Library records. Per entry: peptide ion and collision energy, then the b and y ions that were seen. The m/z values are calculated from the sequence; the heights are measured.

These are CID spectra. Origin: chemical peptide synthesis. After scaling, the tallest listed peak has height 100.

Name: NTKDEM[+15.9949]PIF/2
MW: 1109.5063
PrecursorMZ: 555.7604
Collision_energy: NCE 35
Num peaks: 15
166.0863 3 y1+
216.0979 3 b2+
279.1703 4 y2+
376.2231 35 y3+
416.6789 9 b7++
459.2198 62 b4+
473.2209 100 b8++
498.7390 2 y8++
523.2585 8 y4+
588.2624 4 b5+
735.2978 48 b6+
767.3280 2 y6+
832.3505 1 b7+
895.4230 9 y7+
945.4346 14 b8+

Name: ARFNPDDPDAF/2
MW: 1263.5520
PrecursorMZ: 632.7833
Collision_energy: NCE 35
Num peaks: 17
237.1234 3 y2+
375.2139 1 b3+
449.2031 34 y4+
489.2568 19 b4+
514.7252 6 b9++
550.2438 100 b10++
564.2300 4 y5+
586.3096 2 b5+
597.2647 6 y10++
701.3365 6 b6+
776.3098 18 y7+
816.3635 56 b7+
890.3527 1 y8+
913.4163 1 b8+
1028.4432 9 b9+
1037.4210 2 y9+
1099.4803 15 b10+

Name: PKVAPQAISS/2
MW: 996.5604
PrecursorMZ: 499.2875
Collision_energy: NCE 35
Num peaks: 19
193.0819 19 y2+
226.1550 11 b2+
306.1660 7 y3+
311.1896 1 b6++
325.2234 8 b3+
346.7081 16 b7++
377.2031 5 y4+
396.2605 50 b4+
403.2502 100 b8++
446.7662 75 b9++
450.7611 2 y9++
493.3133 11 b5+
602.3144 77 y6+
621.3719 13 b6+
673.3515 7 y7+
692.4090 18 b7+
772.4199 5 y8+
805.4930 59 b8+
892.5251 3 b9+

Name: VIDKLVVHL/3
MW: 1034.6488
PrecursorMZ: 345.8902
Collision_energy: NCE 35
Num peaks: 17
132.1019 1 y1+
213.1598 12 b2+
234.1525 1 y4++
269.1608 2 y2+
285.1865 1 b5++
290.6945 5 y5++
328.1867 4 b3+
334.7207 2 b6++
354.7420 7 y6++
368.2292 8 y3+
412.2554 100 y7++
452.7844 5 b8++
456.2816 3 b4+
467.2976 7 y4+
468.7975 77 y8++
569.3657 1 b5+
580.3817 6 y5+

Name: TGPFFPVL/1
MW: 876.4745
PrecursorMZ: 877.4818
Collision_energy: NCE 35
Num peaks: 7
328.2231 16 y3+
403.1976 4 b4+
475.2915 16 y4+
550.2660 100 b5+
647.3188 8 b6+
719.4127 24 y6+
746.3872 49 b7+